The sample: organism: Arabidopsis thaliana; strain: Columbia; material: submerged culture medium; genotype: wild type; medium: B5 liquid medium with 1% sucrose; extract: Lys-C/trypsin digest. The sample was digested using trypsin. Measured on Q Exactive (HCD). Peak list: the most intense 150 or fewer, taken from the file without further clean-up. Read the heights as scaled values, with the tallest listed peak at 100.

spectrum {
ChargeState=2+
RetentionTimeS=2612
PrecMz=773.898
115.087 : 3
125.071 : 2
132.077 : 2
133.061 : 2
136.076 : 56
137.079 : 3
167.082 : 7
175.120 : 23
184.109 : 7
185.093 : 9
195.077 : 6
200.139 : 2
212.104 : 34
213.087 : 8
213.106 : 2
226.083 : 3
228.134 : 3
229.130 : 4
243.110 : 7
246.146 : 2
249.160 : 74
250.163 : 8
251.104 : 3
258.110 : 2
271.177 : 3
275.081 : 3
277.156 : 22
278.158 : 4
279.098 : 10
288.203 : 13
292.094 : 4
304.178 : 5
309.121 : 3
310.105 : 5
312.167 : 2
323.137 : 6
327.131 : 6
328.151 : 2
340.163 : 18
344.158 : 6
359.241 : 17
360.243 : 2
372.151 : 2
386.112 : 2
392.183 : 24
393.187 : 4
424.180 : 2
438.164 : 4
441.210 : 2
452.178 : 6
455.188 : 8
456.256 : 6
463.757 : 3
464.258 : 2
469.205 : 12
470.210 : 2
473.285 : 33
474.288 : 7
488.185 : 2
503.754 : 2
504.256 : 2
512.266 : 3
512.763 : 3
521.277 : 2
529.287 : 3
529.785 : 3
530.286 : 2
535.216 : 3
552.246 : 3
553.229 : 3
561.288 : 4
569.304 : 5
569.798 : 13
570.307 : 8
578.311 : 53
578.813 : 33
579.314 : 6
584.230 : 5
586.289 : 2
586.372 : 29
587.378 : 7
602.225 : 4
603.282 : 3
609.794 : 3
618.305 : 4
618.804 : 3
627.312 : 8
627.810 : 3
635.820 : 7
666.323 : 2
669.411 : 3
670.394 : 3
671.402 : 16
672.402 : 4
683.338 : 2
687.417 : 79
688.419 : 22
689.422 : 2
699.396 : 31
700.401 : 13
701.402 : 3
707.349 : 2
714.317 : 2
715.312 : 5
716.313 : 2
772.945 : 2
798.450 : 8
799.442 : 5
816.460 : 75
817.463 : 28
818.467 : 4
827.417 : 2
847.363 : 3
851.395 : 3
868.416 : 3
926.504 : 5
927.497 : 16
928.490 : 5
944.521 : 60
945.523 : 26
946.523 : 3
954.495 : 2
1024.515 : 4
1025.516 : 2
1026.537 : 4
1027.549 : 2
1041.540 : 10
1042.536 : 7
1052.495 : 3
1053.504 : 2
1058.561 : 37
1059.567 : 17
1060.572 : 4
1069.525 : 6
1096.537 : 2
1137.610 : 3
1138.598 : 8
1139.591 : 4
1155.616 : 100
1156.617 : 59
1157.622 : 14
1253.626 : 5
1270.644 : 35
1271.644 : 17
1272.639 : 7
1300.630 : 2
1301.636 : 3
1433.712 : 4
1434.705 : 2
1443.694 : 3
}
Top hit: LYDPNQETLNALR - confident, 99%
Elemental formula: C67H107N19O23
Monoisotopic mass: 1545.7787 Da
Explained intensity: 82%
Backbone bonds with an ion: 12 of 12
Precursor neutral mass: 1545.781 Da
Order taken from the database: none
Assigned peaks: y10 (1155.616), y6 (687.417), y7 (816.460), a2 (249.160), y8 (944.521), y10 isotope (1156.617), imm Y (136.076), y10++ (578.311), y9 (1058.561), y11 (1270.644), PN internal (212.104), y4 (473.285), y10++ isotope (578.813), y5 (586.372), y7 isotope (817.463), y8 isotope (945.523), b3 (392.183), y1 (175.120), y6 isotope (688.419), b2 (277.156), PNQ internal (340.163), y9 isotope (1059.567), y11 isotope (1271.644), y3 (359.241), y8-NH3 (927.497), y10 2nd isotope (1157.622), y10-NH3++ (569.798), y2 (288.203), PNQE internal (469.205), y9-NH3 (1041.540), YD internal (279.098), DP-CO internal (185.093), a2 isotope (250.163), y7-H2O (798.450), y10-NH3 (1138.598), y11-NH3++ (627.312), DP internal (213.087), DPNQ internal (455.188), y4 isotope (474.288), y11++ (635.820), y9-NH3 isotope (1042.536), y11 2nd isotope (1272.639), PN-CO internal (184.109), NQ internal (243.110), y5 isotope (587.378), y4-NH3 (456.256), DPN internal (327.131), y10++ 2nd isotope (579.314), y11-NH3 (1253.626), y10-H2O++ (569.304), y8-H2O (926.504), y12 (1433.712), y9 2nd isotope (1060.572), y7 2nd isotope (818.467), b2 isotope (278.158), b3 isotope (393.187), y8-H2O++ (463.757), y10-H2O (1137.610), y8 2nd isotope (946.523), y6-H2O (669.411), y9++ (529.785), imm Y isotope (137.079), LN internal (228.134), YD-CO internal (251.104), y11-NH3++ isotope (627.810), b5 (603.282), y2-NH3 (271.177), y6-NH3 (670.394), NQE internal (372.151), PNQE internal isotope (470.210), PN internal isotope (213.106), y8-H2O++ isotope (464.258), y12 isotope (1434.705), y9-NH3++ (521.277), y6 2nd isotope (689.422), y3 isotope (360.243), QE internal (258.110), y9++ isotope (530.286), b6-NH3 (714.317), PNQETL internal (683.338), LN-CO internal (200.139)
Likely interfering peptide: RFPQGLPTEC(cam)NLN (2+, m/z 773.38): y1 (133.061), y2 (246.146), b2 (304.178), b4 (529.287), b6 (699.396), y7 (847.363), b9 (1026.537)